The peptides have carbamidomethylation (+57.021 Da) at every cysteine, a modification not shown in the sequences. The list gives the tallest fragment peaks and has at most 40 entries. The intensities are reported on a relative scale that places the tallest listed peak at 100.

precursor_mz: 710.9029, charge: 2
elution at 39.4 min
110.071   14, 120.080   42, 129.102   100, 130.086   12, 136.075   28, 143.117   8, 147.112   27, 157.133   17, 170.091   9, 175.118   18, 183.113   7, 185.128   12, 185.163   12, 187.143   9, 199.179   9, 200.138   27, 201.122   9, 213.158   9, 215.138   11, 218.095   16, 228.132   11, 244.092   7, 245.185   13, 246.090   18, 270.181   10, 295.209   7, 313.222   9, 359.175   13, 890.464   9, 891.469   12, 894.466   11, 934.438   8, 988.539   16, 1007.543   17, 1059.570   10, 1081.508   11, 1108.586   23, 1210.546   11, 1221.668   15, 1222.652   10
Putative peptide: AKLTTAEFIDAIK
Certainty: 90%
Mods: none
Chemical formula: C65H109N15O20
Monoisotopic mass: 1419.7973 Da
Matched intensity: 45%
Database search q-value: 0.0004
Observed mass: 1419.791 Da
Ion assignments:
y1-H2O	129.102
imm. F	120.080
b2	200.138
y1	147.112
y10	1108.586
y9	1007.543
y11	1221.668
y1-NH3	130.086
b3	313.222
b2-NH3	183.113
b3-H2O	295.209

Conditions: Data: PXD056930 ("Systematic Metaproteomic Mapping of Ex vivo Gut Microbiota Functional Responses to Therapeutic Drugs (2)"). Sample conditions: organism: human gut metagenome; material: feces (ex vivo cultured gut microbiota). Enzyme used for proteolysis: trypsin. Instrument and fragmentation method: Orbitrap Exploris 480, HCD.